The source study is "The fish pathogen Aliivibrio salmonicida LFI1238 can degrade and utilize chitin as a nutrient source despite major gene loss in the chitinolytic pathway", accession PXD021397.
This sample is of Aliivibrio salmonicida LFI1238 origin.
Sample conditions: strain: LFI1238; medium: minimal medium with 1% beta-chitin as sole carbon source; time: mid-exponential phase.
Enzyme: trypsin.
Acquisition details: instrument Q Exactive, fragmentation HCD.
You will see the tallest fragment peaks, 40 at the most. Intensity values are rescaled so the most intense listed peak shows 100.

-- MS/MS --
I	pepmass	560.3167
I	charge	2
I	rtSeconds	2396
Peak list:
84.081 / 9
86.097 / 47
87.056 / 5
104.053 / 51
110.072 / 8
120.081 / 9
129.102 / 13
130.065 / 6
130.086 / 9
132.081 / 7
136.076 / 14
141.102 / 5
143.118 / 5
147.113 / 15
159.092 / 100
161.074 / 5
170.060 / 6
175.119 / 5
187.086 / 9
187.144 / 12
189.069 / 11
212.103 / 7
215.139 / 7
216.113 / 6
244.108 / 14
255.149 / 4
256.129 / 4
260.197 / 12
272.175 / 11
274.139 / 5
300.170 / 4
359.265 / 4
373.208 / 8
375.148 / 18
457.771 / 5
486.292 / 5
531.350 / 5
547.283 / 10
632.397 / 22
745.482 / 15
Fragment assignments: 159.092 [imm(W)], 104.053 [imm(M)], 86.097 [imm(L/I)], 632.397 [y6+], 375.148 [b3+], 745.482 [y7+], 147.113 [y1+], 244.108 [int. GW], 129.102 [y1-H2O+], 187.144 [int. LT-CO], 260.197 [y2+], 272.175 [int. WL-CO], 189.069 [b2+], 84.081 [imm(K-NH3)], 130.086 [y1-NH3+], 373.208 [int. TTAV], 215.139 [int. LT], 216.113 [int. GW-CO], 161.074 [a2+], 531.350 [y5+], 457.771 [y8-NH3++], 274.139 [int. TTA], 256.129 [int. TTA-H2O], 359.265 [y3+], 300.170 [int. WL]
Ranked matches:
1. MGWLTTAVIK | near certain
Modifications: none | Error: +2.7 ppm | Bond coverage: 7 of 9 | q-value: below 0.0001 | Organism: Aliivibrio salmonicida | Neutral mass: 1118.619 Da | Order taken from the database: M1-G2, T6-A7